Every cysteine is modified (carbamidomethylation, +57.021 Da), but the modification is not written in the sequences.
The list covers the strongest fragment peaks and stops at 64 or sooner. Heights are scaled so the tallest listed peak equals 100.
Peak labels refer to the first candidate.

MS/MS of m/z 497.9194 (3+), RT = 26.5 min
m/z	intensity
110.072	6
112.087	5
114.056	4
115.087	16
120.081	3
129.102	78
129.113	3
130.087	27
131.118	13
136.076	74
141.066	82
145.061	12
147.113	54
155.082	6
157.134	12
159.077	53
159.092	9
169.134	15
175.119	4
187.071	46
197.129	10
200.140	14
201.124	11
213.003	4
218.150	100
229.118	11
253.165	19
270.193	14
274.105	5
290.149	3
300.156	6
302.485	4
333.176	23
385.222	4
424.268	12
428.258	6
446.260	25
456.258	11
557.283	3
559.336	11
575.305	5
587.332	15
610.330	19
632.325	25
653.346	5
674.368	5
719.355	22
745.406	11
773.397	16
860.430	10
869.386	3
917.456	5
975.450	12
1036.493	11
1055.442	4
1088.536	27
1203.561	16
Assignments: 147.11 is y1+ +K, 218.15 is y2+ +A, 333.18 is y3+ +D, 446.26 is y4+ +L, 575.31 is y5+ +E, 632.33 is y6+ +G, 719.36 is y7+ +S, 1036.49 is y10+ +PGY, 653.35 is y12++ +IR, 187.07 is b2+ +AD, 300.16 is b3+ +I, 456.26 is b4+ +R, 610.33 is b6+ +PG, 773.40 is b7+ +Y, 860.43 is b8+ +S, 917.46 is b9+ +G, 129.10 is y1-H2O+, 130.09 is y1-NH3+, 200.14 is y2-H2O+, 201.12 is y2-NH3+, 428.26 is y4-H2O+, 159.08 is a2+, 145.06 is internal SG, 155.08 is internal PG, 229.12 is internal DI, 270.19 is internal IR, 274.11 is internal SGE, 385.22 is internal DIR, 424.27 is internal IRPG, 112.09 is immonium R-NH3, 129.11 is immonium R, 136.08 is immonium Y
Candidates, best first:
* ADIRPGYSGELDAK, almost certain, 99%
Calculated mass: 1490.7365 Da
Intensity explained: 70%
Measured neutral mass: 1490.736 Da
Order not fixed by the main ion series: A1-D2, P5-G6

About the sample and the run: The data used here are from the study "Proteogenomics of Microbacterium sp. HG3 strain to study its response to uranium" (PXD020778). The sample derives from Microbacterium sp. Sample details: strain: HG3. Peptides were generated by digestion with trypsin. Data acquired on Q Exactive HF.